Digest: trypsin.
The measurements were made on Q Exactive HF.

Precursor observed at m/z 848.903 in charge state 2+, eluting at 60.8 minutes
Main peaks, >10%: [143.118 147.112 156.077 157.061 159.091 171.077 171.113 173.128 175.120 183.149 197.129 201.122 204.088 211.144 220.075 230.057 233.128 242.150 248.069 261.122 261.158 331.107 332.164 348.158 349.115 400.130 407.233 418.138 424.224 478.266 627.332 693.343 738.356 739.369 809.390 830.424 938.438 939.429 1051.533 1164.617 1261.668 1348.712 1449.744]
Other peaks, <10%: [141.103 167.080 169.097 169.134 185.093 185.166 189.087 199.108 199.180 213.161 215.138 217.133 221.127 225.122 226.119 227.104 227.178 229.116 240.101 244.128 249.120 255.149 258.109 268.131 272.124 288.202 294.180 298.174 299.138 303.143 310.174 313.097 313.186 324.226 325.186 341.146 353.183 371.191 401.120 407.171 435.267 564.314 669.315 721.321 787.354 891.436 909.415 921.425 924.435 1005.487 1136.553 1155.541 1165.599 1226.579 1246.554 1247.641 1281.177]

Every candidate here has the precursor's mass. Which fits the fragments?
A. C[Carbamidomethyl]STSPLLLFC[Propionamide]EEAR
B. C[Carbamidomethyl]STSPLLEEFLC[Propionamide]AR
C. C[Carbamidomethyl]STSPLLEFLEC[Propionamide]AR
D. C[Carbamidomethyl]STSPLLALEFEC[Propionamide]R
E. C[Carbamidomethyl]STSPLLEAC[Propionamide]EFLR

E, peptide C[Carbamidomethyl]STSPLLEAC[Propionamide]EFLR.

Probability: 0.90
Fragment annotation: 175.120 y1, 220.075 a2, 230.057 b2-H2O, 248.069 b2, 288.202 y2, 298.174 internal SPL, 324.226 internal PLL, 331.107 b3-H2O, 349.115 b3, 418.138 b4-H2O, 435.267 y3, 564.314 y4, 721.321 y5-NH3, 738.356 y5, 809.390 y6, 921.425 y7-NH3, 938.438 y7, 1051.533 y8, 1164.617 y9, 1261.668 y10, 1348.712 y11, 1449.744 y12